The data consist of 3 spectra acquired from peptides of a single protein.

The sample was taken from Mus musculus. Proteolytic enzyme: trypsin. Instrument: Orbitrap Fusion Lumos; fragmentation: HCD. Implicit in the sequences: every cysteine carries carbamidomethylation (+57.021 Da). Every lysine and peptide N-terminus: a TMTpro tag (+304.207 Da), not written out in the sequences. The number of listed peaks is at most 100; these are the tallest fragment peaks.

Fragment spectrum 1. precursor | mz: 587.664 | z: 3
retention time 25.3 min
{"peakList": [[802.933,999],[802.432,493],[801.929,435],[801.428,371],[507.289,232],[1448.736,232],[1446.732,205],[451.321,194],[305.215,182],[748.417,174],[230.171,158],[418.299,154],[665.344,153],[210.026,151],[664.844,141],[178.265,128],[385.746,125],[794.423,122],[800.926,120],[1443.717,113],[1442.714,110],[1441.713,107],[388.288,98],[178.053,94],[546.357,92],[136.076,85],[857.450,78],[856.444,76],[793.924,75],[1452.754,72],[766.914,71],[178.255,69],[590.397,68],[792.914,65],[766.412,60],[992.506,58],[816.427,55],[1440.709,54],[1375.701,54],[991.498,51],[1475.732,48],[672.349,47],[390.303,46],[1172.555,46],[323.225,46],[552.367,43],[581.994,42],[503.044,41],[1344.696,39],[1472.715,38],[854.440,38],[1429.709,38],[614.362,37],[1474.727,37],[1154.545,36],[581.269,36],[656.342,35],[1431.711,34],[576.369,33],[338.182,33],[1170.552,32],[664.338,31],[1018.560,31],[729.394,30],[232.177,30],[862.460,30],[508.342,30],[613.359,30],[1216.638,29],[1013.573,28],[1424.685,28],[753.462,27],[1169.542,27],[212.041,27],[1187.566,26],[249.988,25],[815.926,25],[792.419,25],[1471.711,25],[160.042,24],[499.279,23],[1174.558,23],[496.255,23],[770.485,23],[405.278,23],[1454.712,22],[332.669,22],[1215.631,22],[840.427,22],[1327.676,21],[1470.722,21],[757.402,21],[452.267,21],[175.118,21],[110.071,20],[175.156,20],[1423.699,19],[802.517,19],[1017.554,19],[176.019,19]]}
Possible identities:
  LQSDNEYRK, very strong, 99%
Interpreted peaks: 451.321 -> y1+; 770.485 -> y3+; 385.746 -> y3++; 1013.573 -> y5+; 507.289 -> y5++; 1215.631 -> y7+; 672.349 -> y8++; 418.299 -> b1+; 546.357 -> b2+; 748.417 -> b4+; 862.460 -> b5+; 991.498 -> b6+; 590.397 -> y2-NH3+; 753.462 -> y3-NH3+; 390.303 -> a1+; 581.994 -> p-NH3+++; 136.076 -> immonium Y; 305.215 -> cleaved tag; 992.506 -> b6+ M+1; 1216.638 -> y7+ M+1

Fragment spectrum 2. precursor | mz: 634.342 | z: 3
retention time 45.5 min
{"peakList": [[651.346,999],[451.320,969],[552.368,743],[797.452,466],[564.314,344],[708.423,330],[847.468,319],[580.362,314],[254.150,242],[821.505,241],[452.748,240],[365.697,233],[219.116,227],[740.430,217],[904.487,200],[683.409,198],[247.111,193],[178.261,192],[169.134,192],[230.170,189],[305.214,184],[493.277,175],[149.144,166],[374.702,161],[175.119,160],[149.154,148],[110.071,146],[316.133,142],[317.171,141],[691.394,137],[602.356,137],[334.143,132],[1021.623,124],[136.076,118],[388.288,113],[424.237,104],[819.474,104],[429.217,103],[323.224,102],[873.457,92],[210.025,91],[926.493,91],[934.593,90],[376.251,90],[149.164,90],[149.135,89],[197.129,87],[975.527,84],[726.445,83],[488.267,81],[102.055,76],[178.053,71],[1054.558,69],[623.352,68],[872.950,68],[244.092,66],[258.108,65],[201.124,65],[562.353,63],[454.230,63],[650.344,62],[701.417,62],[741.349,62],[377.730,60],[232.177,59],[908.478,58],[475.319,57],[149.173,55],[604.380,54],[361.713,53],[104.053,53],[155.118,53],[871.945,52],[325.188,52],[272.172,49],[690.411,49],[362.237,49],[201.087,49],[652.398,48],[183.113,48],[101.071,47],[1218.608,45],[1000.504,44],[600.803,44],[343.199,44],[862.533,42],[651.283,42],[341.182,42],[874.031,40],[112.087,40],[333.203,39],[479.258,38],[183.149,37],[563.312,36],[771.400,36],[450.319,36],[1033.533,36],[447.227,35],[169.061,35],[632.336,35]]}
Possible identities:
  GMASPVGAEGGMTK, very strong, 99%
Interpreted peaks: 451.320 -> y1+; 552.368 -> y2+; 683.409 -> y3+; 740.430 -> y4+; 797.452 -> y5+; 926.493 -> y6+; 1054.558 -> y8+; 362.237 -> b1+; 493.277 -> b2+; 564.314 -> b3+; 651.346 -> b4+; 847.468 -> b6+; 904.487 -> b7+; 975.527 -> b8+; 1218.608 -> b11+; 333.203 -> y3-H2O++; 361.713 -> y4-H2O++; 908.478 -> y6-H2O+; 623.352 -> a4+; 819.474 -> a6+; 244.092 -> EGG internal; 254.150 -> PVG internal; 258.108 -> GAE internal; 325.188 -> PVGA internal; 341.182 -> SPVG internal; 454.230 -> PVGAE internal; 102.055 -> immonium E; 104.053 -> immonium M; 305.214 -> cleaved tag

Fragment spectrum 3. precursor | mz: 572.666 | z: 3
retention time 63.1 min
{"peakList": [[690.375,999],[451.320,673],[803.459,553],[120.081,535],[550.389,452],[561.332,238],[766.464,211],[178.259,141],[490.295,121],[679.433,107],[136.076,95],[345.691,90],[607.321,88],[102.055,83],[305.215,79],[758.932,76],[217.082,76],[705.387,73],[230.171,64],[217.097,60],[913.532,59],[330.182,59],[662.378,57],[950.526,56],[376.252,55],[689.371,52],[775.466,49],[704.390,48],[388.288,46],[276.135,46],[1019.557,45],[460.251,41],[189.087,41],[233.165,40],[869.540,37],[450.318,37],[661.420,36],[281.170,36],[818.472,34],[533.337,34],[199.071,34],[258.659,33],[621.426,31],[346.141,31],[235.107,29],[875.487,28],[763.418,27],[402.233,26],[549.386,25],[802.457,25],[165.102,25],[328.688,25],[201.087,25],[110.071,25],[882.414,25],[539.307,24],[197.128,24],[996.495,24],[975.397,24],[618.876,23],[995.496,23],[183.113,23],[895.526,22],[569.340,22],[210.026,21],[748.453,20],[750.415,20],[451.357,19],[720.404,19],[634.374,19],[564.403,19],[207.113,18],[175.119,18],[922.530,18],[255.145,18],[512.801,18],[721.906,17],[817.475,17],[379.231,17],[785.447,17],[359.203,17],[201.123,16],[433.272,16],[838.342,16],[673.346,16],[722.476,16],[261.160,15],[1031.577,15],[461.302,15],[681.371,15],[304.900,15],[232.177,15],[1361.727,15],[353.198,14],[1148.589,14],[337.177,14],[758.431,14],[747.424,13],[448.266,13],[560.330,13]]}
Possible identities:
  ANAELFSEVK, very strong, 99%
Interpreted peaks: 451.320 -> y1+; 550.389 -> y2+; 679.433 -> y3+; 766.464 -> y4+; 913.532 -> y5+; 376.252 -> b1+; 490.295 -> b2+; 561.332 -> b3+; 690.375 -> b4+; 803.459 -> b5+; 950.526 -> b6+; 661.420 -> y3-H2O+; 748.453 -> y4-H2O+; 895.526 -> y5-H2O+; 448.266 -> y5-H2O++; 673.346 -> b4-NH3+; 785.447 -> b5-H2O+; 1019.557 -> b7-H2O+; 1148.589 -> b8-H2O+; 533.337 -> a3+; 662.378 -> a4+; 775.466 -> a5+; 922.530 -> a6+; 189.087 -> SE-CO internal; 199.071 -> SE-H2O internal; 201.087 -> AE internal; 207.113 -> FS-CO internal; 217.082 -> SE internal; 217.097 -> FS-H2O internal; 233.165 -> LF-CO internal; 235.107 -> FS internal; 261.160 -> LF internal; 102.055 -> immonium E; 120.081 -> immonium F; 305.215 -> cleaved tag

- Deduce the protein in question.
  Nebulin-related-anchoring protein (Nrap, Q80XB4).